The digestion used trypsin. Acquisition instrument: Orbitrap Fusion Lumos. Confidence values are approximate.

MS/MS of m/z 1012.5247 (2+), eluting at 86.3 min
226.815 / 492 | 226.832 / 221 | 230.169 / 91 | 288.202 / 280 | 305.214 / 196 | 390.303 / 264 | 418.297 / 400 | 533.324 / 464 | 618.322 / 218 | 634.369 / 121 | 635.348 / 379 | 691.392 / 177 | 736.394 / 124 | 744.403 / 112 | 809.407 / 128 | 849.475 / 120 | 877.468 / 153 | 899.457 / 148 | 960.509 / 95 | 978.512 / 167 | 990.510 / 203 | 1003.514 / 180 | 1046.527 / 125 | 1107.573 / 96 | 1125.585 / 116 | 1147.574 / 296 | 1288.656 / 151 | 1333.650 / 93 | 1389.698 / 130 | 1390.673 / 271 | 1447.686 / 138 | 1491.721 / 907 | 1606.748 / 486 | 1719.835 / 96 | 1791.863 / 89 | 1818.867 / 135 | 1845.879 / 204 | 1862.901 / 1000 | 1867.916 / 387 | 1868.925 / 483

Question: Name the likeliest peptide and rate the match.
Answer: (+304.21)-IDTGWTFYTPYSIR (prob. 99%)

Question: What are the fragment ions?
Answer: 288.202 (y2), 305.214 (intact tag), 390.303 (a1), 418.297 (b1), 533.324 (b2), 618.322 (y5-NH3), 634.369 (b3), 635.348 (y5), 691.392 (b4), 736.394 (y6), 849.475 (a5), 877.468 (b5), 899.457 (y7), 960.509 (b6-H2O), 978.512 (b6), 1003.514 (precursor-H2O++), 1046.527 (y8), 1107.573 (b7-H2O), 1125.585 (b7), 1147.574 (y9), 1288.656 (b8), 1333.650 (y10), 1389.698 (b9), 1390.673 (y11), 1491.721 (y12), 1606.748 (y13)

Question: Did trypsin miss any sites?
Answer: It has none.

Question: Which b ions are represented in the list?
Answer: b1, b2, b3, b4, b5, b6, b7, b8 and b9.

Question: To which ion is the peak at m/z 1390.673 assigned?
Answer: You are looking at y11 at m/z 1390.673, which corresponds to the last 11 residues (GWTFYTPYSIR), charge 1+.

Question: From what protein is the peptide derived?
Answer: Cytochrome c oxidase subunit 1 (ctaD, Q6MR14), residues 142 to 155.